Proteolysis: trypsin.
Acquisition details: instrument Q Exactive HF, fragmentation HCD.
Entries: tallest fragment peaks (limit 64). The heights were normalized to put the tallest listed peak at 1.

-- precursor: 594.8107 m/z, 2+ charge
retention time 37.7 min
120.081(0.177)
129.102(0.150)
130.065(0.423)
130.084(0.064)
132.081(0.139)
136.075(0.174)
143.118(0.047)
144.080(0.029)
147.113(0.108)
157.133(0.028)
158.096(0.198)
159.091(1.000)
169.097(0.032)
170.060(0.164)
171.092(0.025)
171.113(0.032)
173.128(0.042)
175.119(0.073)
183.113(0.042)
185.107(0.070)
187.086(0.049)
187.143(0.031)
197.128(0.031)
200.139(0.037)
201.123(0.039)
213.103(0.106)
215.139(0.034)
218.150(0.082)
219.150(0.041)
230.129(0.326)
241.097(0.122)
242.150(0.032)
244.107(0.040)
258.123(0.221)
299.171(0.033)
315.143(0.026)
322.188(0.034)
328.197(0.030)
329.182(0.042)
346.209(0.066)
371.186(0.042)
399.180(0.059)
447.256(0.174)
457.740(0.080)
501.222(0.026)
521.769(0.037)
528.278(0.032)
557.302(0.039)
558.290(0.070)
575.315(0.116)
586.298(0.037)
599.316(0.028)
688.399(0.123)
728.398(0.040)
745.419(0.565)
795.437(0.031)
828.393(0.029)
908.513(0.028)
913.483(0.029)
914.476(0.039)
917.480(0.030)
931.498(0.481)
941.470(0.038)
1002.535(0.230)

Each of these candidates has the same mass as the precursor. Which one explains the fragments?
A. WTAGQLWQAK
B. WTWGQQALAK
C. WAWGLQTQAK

C, which is WAWGLQTQAK. b and y ions that find a matching peak: 4 for A, 3 for B and 11 for C.

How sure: high, 99%
Explained peaks: 129.102: y1-H2O; 130.084: y1-NH3; 143.118: int GL-CO; 147.113: y1; 159.091: immonium W; 171.113: int GL; 200.139: y2-H2O; 201.123: y2-NH3; 218.150: y2; 230.129: a2; 242.150: int LQ; 244.107: int WG; 258.123: b2; 299.171: int GLQ; 315.143: int AWG; 328.197: y3-H2O; 329.182: y3-NH3; 346.209: y3; 447.256: y4; 457.740: y8-NH3^2; 501.222: b4; 557.302: y5-H2O; 558.290: y5-NH3; 575.315: y5; 586.298: prec-NH3^2; 688.399: y6; 728.398: y7-NH3; 745.419: y7; 913.483: y8-H2O; 914.476: y8-NH3; 931.498: y8; 1002.535: y9